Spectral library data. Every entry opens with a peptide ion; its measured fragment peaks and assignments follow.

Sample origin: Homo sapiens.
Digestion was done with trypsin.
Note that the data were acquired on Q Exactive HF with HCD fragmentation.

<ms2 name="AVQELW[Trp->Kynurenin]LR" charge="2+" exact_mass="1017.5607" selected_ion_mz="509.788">
<mz>120.0810 127.0867 129.0659 129.1024 130.0503 130.0863 132.1021 136.0759 141.0660 141.1024 143.1181 146.0604 147.0768 147.1130 155.0819 155.1183 157.1340 158.0928 159.0766 169.0972 171.1131 173.1290 174.0551 175.1193 183.1133 185.0922 185.1653 186.1240 187.0717 191.0820 193.0975 195.0766 197.1290 200.1393 201.1237 203.1395 205.0975 209.1034 212.1038 213.0875 214.1190 215.1393 217.0824 221.0926 226.1556 228.1342 230.1140 234.1242 235.1078 240.0980 241.0822 244.1659 251.1029 258.1090 266.1617 271.1770 276.1711 279.0981 288.2035 299.1725 304.1651 306.1210 320.1249 324.1309 327.1300 331.1984 331.2343 333.1932 336.1196 354.1666 361.1862 370.1472 370.1911 371.1927 373.1888 415.7302 447.2349 452.2255 460.2578 461.2509 478.2742 482.7096 491.7162 539.2604 544.9351 545.2700 562.2631 591.3622 625.3344 659.3156 682.3569 702.3963 720.4049 779.3752 797.3834 806.3833 830.4538 831.4377 846.4403 848.4629</mz>
<int>520 36 40 617 35 65 119 778 43 64 825 35 26 129 25 40 28 27 145 64 196 47 28 202 28 23 30 293 58 24 999 30 24 33 73 38 25 56 27 39 76 29 24 137 48 52 29 44 23 45 69 379 42 64 54 30 58 37 130 38 37 45 74 113 28 144 67 24 25 28 23 29 26 28 24 264 40 27 27 138 183 31 33 26 27 25 23 256 28 128 133 35 372 55 283 95 59 153 25 539</int>
<assignment>"" "" "" "" "" "" "" "" "" "" "a_2" "" "" "" "" "" "" "y_1-NH3" "" "" "b_2" "" "" "y_1" "" "" "" "" "" "" "" "" "" "" "" "" "" "" "" "" "" "" "" "" "" "" "" "" "" "" "" "" "" "" "" "a_3" "" "" "y_2" "b_3" "" "" "" "" "" "" "" "" "" "" "" "" "" "int. QEL" "" "y_6-H2O²⁺" "" "" "" "y_3-NH3" "y_3" "" "" "" "" "" "" "y_4" "" "" "" "y_5-H2O" "y_5" "" "" "" "y_6-H2O" "y_6-NH3" "" "y_6"</assignment>
</ms2>
P(correct): 0.90

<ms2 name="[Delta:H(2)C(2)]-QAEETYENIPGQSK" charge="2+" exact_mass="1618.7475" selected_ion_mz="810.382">
<mz>120.0808 127.0867 129.1024 129.8323 130.0863 131.1196 136.0620 136.0757 143.1179 145.0603 147.0762 147.1129 152.0564 155.0819 157.1336 159.1131 170.1174 171.1129 175.1189 181.0971 197.1288 198.1236 199.1076 200.1025 201.1228 207.1017 209.0921 210.0877 211.1084 213.0885 215.1393 216.0973 217.0829 221.0945 226.0821 226.1182 228.1344 228.1987 228.2140 231.0969 234.1451 237.1230 241.0827 244.1288 244.1660 248.4966 256.1296 259.0923 261.0909 264.1340 265.1190 283.1398 288.2028 297.9973 299.1716 327.1661 338.1349 343.2097 355.1620 357.1770 370.1729 388.1850 403.2302 421.0047 440.1776 440.2218 484.2040 498.2669 499.2546 502.2985 504.2137 516.2773 520.2435 550.2144 557.2131 562.7835 567.2433 568.2253 574.2501 594.7783 595.2797 617.3250 618.3179 629.3657 743.4075 778.3576 872.4473 873.4385 877.3612 887.3836 917.4416 943.5028 1035.5153 1049.4445 1123.5436 1124.5601 1136.5615 1146.4967 1188.5471 1248.5917</mz>
<int>102 103 159 43 75 36 124 144 173 36 41 133 178 40 38 48 49 98 244 187 37 222 55 38 41 36 194 60 51 55 38 41 54 43 38 221 271 109 83 40 69 43 57 50 37 36 68 51 46 39 39 139 209 37 80 58 102 39 133 43 44 36 181 37 38 36 66 84 47 68 45 999 37 111 38 41 61 73 38 66 77 115 44 63 40 44 84 40 47 47 37 61 159 43 43 77 56 174 58 53</int>
<assignment>"" "a_1" "y_1-H2O" "" "y_1-NH3" "" "" "imm Y" "" "" "" "y_1" "" "b_1" "" "" "" "" "" "" "" "a_2" "" "" "" "" "b_2-NH3" "" "" "" "" "" "" "" "" "b_2" "" "" "" "" "y_2" "" "" "" "" "" "" "" "" "" "" "int. PGQ" "" "" "" "a_3" "b_3-NH3" "" "b_3" "int. ENI" "int. PGQS" "" "" "" "" "" "b_4" "y_5-H2O" "y_5-NH3" "" "" "y_5" "int. YENI" "" "" "" "b_5-H2O" "b_5-NH3" "" "" "" "" "" "y_6" "y_7" "" "y_8" "" "b_7" "" "" "" "y_9" "" "" "" "y_10" "" "" "y_11-NH3"</assignment>
</ms2>
P(correct): 0.90

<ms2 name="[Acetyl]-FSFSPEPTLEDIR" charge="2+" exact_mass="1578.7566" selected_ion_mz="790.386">
<mz>120.0806 128.5104 129.1022 130.0861 132.0766 136.0754 147.1125 157.0968 158.0921 162.0911 163.1115 167.0814 171.1127 175.1187 183.1486 185.0918 189.1021 190.0859 199.1075 199.1803 201.1235 207.1125 217.0967 223.0748 226.0821 227.1023 227.1752 228.1337 228.2123 235.0746 235.1075 237.0896 239.1052 240.1344 242.1503 243.1085 243.1330 259.1073 262.1394 276.1339 277.1180 288.2026 294.1446 294.1803 296.1241 304.1286 312.1913 314.1337 322.1393 356.1925 360.1982 378.1806 382.1716 396.1914 403.2290 406.1754 419.2329 422.2316 423.2286 424.1862 441.2343 469.2758 475.2247 493.2084 495.2531 506.2628 511.2169 516.2477 532.2728 534.2576 535.2780 556.2604 578.7941 588.3088 628.3405 645.3560 716.3668 743.4282 746.4027 782.3704 825.4393 826.4304 829.4511 843.3487 843.4553 942.5365 954.4858 972.4955 1009.5192 1021.5211 1047.5377 1051.5386 1052.5253 1069.5509 1138.5756 1156.5836 1158.5745 1169.6754 1303.6521 1390.6882</mz>
<int>858 12 31 18 21 49 28 41 17 82 51 13 20 117 14 39 20 99 106 27 15 170 23 15 18 144 16 16 13 29 184 71 13 13 16 64 13 132 15 20 277 452 22 14 27 62 16 41 151 29 34 88 16 44 53 193 37 116 13 86 18 12 19 43 13 58 49 24 48 22 24 60 16 28 12 38 49 15 40 25 20 24 50 12 650 46 23 71 14 13 57 21 26 999 16 296 28 14 30 18</int>
<assignment>"imm F" "" "" "" "" "" "" "int. SP-CO" "y_1-NH3" "a_1" "" "int. SP-H2O" "int. PT-CO" "y_1" "" "int. SP" "" "b_1" "int. PT" "" "" "int. SF-CO" "int. SF-H2O" "" "" "int. PE" "" "" "" "" "int. SF" "" "" "" "" "" "int. LE" "b_2-H2O" "" "" "b_2" "y_2" "" "int. PTL-H2O" "int. SPE-H2O" "int. SFS-H2O" "int. PTL" "int. SPE" "int. SFS" "" "" "" "" "a_3" "y_3" "b_3-H2O" "" "y_7²⁺" "" "b_3" "int. EPTL" "" "" "b_4-H2O" "" "" "b_4" "" "y_4" "" "y_9²⁺" "int. PTLED" "y_10²⁺" "" "" "y_5" "" "" "y_6" "" "y_7-H2O" "y_7-NH3" "" "" "y_7" "" "y_8-H2O" "y_8" "" "" "" "y_9-H2O" "y_9-NH3" "y_9" "y_10-H2O" "y_10" "" "" "y_11" "y_12"</assignment>
</ms2>
P(correct): 0.85